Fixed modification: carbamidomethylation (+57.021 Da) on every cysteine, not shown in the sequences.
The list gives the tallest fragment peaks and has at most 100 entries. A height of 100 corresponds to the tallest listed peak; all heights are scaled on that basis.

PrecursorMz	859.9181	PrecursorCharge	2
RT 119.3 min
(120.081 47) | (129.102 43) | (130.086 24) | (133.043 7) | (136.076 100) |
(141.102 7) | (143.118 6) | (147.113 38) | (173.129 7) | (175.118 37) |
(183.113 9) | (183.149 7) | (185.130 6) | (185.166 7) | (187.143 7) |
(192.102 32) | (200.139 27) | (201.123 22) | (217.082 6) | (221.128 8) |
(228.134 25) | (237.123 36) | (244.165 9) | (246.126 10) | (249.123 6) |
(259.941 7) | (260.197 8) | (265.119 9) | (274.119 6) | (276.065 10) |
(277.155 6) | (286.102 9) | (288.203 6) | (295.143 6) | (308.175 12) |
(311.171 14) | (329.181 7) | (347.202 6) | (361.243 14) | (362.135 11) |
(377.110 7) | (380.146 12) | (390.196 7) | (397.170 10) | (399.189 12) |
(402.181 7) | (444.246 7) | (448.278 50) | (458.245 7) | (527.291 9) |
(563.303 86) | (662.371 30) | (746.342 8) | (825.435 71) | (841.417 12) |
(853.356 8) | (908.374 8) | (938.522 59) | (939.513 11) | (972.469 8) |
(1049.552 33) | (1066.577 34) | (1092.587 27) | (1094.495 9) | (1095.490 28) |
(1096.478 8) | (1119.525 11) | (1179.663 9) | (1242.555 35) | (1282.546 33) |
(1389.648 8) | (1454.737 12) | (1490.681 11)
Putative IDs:
* YTDCLQLYVN[Deamidated]STLK, probability 99%
PTMs: deamidation on N10 | Molecular formula: C76H119N17O26S | Calculated monoisotopic mass: 1717.8233 Da | Precursor error: -1.0 ppm | Intensity explained: 53% | Order taken from the database: Y1-T2
Labelled peaks: 136.076 is immonium Y, 563.303 is y5, 825.435 is y7, 938.522 is y8, 448.278 is y4, 129.102 is y1-H2O, 147.113 is y1, 237.123 is a2, 1066.577 is y9, 1049.552 is y9-NH3, 662.371 is y6, 130.086 is y1-NH3, 361.243 is y3, 380.146 is b3, 362.135 is b3-H2O, 276.065 is internal DC, 265.119 is b2, 1179.663 is y10, 260.197 is y2, 402.181 is internal CLQ, 133.043 is immonium C(cam), 377.110 is internal TDC, 217.082 is internal TD, 277.155 is internal LY

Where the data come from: Material from Mus musculus was analysed. The sample: material: whole brain lysate immunoprecipitate; treatment: anti-Gαo IP, GDP; dose: 100 µM nucleotide; extract: gel plug in-gel tryptic digest. The peptides result from digestion with trypsin. Tandem mass spectra were obtained on Q Exactive Plus.